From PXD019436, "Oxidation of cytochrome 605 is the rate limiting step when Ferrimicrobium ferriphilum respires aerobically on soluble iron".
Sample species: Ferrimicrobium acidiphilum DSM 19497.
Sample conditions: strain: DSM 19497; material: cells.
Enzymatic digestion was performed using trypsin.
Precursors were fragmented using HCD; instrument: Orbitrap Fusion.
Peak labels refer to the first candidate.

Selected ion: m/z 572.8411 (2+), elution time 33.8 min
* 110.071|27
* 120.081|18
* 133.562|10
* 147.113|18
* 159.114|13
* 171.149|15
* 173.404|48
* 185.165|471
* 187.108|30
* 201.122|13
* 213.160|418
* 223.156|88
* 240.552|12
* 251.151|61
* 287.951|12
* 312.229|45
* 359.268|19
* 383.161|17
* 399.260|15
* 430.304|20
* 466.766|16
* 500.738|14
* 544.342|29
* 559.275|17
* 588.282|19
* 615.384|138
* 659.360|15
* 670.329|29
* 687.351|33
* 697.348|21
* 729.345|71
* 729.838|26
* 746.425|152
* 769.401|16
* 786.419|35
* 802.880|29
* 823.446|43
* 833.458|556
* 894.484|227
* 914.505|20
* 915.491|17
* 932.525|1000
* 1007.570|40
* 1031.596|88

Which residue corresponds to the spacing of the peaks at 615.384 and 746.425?
A difference of 131.041 is observed; it matches methionine (M), residue mass 131.040.

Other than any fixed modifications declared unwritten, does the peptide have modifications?
Modifications to report: none.

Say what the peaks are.
147.113 -> y1 +K; 359.268 -> y3 +LV; 430.304 -> y4 +A; 544.342 -> y5 +N; 615.384 -> y6 +A; 746.425 -> y7 +M; 833.458 -> y8 +S; 932.525 -> y9 +V; 466.766 -> y9++; 1031.596 -> y10 +V; 213.160 -> b2 +IV; 312.229 -> b3 +V; 399.260 -> b4 +S; 786.419 -> b8; 915.491 -> y9-NH3; 185.165 -> a2; 159.114 -> internal VS-CO; 187.108 -> internal VS

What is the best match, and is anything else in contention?
IVVSMANALVK (0.99)

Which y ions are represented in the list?
y1, y3, y4, y5, y6, y7, y8, y9 and y10.

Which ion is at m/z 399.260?
m/z 399.260 is b4: the first 4 residues (IVVS), charge 1+.

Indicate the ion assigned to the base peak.
Peak at m/z 932.525, assigned y9: the last 9 residues (VSMANALVK), charge 1+.